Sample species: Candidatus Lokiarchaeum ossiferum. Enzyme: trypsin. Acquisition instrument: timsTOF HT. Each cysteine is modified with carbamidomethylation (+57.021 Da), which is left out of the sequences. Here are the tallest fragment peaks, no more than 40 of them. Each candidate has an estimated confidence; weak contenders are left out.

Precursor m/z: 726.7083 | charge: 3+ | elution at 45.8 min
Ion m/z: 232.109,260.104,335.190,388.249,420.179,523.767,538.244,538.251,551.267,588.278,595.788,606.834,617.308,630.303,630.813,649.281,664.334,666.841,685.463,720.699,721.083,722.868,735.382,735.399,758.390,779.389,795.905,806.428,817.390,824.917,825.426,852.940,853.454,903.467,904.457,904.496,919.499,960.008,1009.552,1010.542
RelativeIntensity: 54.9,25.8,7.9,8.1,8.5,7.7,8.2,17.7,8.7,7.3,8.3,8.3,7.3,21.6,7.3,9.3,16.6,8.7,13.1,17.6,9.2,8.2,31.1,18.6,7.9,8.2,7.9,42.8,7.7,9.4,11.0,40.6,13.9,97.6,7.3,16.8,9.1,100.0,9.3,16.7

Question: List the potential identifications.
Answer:
  CVITGGDRTDIALAALDTSTK	99%

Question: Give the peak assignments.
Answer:
  960.008 y19++
  903.467 y18++
  232.109 a2
  806.428 y8
  852.940 y17++
  735.382 y7
  260.104 b2
  630.303 b12++
  720.699 prec-H2O+++
  1009.552 y20++
  919.499 y9
  551.267 y5
  538.244 b10++
  335.190 y3
  795.905 y15++
  588.278 b6

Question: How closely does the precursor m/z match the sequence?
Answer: The deviation from the calculated m/z of 726.7072 is +1.5 ppm.

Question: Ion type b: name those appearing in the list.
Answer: b2, b6, b10 and b12.

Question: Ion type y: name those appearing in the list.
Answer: y3, y5, y7, y8, y9, y15, y17, y18, y19 and y20.

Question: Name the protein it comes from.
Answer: DRTGG domain-containing protein (NEF87_001704, A0ABY6HSH7), residues 264 to 284.